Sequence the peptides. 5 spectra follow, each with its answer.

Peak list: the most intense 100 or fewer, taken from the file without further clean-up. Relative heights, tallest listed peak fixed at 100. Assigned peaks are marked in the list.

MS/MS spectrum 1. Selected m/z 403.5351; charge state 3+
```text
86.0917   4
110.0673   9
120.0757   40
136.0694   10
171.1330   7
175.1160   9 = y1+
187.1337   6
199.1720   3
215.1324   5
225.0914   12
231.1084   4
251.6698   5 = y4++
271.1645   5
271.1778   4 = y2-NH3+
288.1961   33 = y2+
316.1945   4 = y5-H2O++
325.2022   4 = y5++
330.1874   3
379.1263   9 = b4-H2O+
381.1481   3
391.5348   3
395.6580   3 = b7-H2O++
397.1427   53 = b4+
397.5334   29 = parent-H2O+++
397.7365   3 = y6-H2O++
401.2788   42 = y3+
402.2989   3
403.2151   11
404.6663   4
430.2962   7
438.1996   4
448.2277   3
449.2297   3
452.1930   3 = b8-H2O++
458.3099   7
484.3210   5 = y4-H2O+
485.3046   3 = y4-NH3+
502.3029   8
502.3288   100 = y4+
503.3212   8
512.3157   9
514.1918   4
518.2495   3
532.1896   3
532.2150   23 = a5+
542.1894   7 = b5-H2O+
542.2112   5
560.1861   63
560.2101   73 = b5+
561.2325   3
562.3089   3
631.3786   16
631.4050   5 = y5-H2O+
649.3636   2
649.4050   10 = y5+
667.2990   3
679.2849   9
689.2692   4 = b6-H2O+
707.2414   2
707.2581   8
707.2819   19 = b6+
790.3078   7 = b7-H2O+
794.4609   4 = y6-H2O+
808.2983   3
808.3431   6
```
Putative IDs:
  HSGDYFTLLR: high, 90%
Modifications: none | Elemental formula: C55H81N15O16

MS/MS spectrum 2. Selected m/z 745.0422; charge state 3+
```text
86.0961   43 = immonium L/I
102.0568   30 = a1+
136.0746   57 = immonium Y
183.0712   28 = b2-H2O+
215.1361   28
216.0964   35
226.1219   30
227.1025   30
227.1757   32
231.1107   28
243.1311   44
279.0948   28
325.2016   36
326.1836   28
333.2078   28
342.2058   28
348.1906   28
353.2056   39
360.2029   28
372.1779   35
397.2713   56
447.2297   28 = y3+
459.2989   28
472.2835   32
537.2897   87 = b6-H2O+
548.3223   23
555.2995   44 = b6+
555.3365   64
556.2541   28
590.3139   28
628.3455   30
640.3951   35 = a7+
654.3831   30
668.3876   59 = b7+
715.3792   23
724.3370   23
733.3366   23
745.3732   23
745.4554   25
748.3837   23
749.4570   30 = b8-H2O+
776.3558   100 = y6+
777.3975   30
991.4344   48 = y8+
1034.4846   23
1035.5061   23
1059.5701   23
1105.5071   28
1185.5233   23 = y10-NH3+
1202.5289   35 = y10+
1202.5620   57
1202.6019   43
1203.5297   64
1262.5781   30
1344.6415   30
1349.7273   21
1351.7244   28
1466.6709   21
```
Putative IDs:
  EALAGLLVTYPNSQEAENWK: high, 90%
Modifications: none | Elemental formula: C100H153N25O33

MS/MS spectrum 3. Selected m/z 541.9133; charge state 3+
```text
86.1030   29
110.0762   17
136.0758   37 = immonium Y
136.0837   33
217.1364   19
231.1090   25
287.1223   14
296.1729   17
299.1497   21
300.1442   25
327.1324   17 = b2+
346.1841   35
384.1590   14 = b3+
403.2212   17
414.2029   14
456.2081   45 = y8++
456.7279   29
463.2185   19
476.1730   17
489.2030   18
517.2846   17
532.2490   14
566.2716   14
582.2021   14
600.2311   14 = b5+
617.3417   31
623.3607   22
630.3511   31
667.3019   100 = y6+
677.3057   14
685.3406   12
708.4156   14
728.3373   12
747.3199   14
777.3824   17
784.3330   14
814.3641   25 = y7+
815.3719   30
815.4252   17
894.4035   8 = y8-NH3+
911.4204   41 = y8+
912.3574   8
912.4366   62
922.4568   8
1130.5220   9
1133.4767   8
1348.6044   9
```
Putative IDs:
  YYGESLPFGDNSFK: high, 90%
Modifications: none | Elemental formula: C76H102N16O24

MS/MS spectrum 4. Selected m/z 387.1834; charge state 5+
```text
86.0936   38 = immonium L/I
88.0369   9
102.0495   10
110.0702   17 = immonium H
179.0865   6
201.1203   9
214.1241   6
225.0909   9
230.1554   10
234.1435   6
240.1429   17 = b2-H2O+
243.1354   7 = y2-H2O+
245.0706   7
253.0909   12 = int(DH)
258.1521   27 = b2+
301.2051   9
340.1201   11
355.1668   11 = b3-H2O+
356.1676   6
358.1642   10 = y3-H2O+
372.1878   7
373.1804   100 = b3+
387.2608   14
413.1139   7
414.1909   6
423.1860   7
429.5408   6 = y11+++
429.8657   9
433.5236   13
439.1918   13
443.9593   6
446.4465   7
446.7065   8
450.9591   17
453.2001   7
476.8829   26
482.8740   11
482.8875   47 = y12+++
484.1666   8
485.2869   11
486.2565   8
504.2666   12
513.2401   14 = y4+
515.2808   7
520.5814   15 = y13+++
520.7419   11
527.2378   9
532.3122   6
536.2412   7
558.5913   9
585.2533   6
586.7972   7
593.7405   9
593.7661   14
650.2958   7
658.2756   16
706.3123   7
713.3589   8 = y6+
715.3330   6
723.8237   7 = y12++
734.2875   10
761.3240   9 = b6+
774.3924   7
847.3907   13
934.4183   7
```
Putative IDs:
  RTDLC(+57.02)DHALHISHDEL: high, 90%
Modifications: carbamidomethylation on C5 | Elemental formula: C80H126N26O28S

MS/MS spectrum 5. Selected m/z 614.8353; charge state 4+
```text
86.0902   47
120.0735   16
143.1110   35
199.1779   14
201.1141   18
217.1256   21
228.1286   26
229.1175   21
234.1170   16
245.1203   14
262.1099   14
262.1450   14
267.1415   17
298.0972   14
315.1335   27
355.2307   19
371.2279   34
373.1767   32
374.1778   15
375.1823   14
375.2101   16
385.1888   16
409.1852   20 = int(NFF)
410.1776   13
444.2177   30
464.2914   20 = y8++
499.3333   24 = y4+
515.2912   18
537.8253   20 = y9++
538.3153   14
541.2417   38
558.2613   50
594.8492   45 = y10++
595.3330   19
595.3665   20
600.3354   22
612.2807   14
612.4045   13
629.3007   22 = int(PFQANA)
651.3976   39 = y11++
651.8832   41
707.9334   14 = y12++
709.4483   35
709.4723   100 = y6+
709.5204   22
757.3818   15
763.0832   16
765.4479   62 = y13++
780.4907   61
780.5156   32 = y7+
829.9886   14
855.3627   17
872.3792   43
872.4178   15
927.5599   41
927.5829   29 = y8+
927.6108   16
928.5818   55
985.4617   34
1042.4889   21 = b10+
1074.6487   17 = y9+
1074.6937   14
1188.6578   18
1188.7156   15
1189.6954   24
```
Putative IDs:
  GLPFQANAQDIINFFAPLKPVR: high, 90%
Modifications: none | Elemental formula: C116H178N30O29

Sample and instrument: The sample was taken from Homo sapiens. Proteolysis was carried out with trypsin. Measurements were performed with TripleTOF 5600 as the instrument.